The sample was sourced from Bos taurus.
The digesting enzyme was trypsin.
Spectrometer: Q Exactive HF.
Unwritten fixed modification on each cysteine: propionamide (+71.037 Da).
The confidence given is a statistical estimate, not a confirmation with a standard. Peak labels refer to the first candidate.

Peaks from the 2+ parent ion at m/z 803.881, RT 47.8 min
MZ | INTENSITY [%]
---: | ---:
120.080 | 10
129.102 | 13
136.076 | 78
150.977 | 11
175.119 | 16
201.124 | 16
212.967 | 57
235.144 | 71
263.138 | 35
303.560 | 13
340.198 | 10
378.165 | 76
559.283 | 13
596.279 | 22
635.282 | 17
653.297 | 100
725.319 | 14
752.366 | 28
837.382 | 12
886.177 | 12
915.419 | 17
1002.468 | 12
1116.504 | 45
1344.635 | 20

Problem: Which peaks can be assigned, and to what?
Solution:
- 596.279: y_5
- 653.297: y_6
- 752.366: y_7
- 915.419: y_8
- 1002.468: y_9
- 1116.504: y_11
- 1344.635: y_13
- 263.138: b_2
- 378.165: b_3
- 635.282: y_6-H2O
- 837.382: b_8-H2O
- 235.144: a_2
- 136.076: immonium Y

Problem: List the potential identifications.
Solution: YVDLGGSYVGPTQNH
Confidence: near certain, 99%